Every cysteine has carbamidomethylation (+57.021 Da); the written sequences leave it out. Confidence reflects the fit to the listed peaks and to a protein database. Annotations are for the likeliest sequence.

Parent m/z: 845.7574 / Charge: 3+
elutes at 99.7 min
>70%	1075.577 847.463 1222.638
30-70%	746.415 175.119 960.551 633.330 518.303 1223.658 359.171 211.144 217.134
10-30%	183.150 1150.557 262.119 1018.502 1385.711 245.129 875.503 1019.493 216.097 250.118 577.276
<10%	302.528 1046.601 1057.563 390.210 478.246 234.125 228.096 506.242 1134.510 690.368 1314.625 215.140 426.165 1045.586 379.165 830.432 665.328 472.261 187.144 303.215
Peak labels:
175.119	y1
303.215	y2
518.303	y4
633.330	y5
746.415	y6
847.463	y7
960.551	y8
1075.577	y9
1222.638	y10
1385.711	y11
211.144	b2
472.261	b4
690.368	b6
1150.557	b11
830.432	y7-17
1057.563	y9-18
1018.502	b10-18
1019.493	b10-17
183.150	a2
187.144	int. LT-28
215.140	int. LT
216.097	int. TN
217.134	int. PF-28
234.125	int. FN-28
245.129	int. PF
262.119	int. FN
359.171	int. PFN
379.165	int. TNY
426.165	int. YFD
506.242	int. PFNF
577.276	int. PFNFA
Leading candidate: IPFNFASSATNYFDLTLDNTKR
Estimated probability: 0.99
Modifications: none
Theoretical neutral mass: 2534.2442 Da
Mass error: +2.5 ppm
Intensity explained: 87%
Bond coverage: 13 of 21
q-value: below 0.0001
Precursor neutral mass: 2534.250 Da

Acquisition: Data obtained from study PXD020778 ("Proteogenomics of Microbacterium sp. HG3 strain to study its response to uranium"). Species: Microbacterium sp. Experimental condition: strain: HG3. Cleavage enzyme: trypsin. The instrument was Q Exactive HF.